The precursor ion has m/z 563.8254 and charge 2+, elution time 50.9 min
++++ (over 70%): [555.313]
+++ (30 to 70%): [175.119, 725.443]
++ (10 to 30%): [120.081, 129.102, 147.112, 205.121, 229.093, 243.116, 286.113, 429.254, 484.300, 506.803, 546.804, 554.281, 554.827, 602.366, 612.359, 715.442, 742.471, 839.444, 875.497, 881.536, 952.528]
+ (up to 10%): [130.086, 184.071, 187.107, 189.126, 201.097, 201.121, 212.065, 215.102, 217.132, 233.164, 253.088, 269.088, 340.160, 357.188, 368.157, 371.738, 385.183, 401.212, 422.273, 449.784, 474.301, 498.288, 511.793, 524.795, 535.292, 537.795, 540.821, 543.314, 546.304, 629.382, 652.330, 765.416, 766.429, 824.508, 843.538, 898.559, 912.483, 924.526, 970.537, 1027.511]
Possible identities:
#1 NNGVLQGRLR | 0.99
PTMs: none
Elemental formula: C46H83N19O14
Calculated monoisotopic mass: 1125.6367 Da
Backbone bonds with an ion: 7 of 9
Annotation: 175.119 y1 | 629.382 y5 | 742.471 y6 | 371.738 y6^2 | 898.559 y8 | 449.784 y8^2 | 506.803 y9^2 | 229.093 b2 | 286.113 b3 | 385.183 b4 | 839.444 b8 | 952.528 b9 | 484.300 y4-NH3 | 612.359 y5-NH3 | 725.443 y6-NH3 | 824.508 y7-NH3 | 881.536 y8-NH3 | 498.288 y9-NH3^2 | 212.065 b2-NH3 | 269.088 b3-NH3 | 368.157 b4-NH3 | 201.097 a2 | 357.188 a4 | 554.827 prec-H2O^2 | 555.313 prec-NH3^2

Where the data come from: Sample details: run type: standard. Fragmented by HCD. Material: synthetic peptides.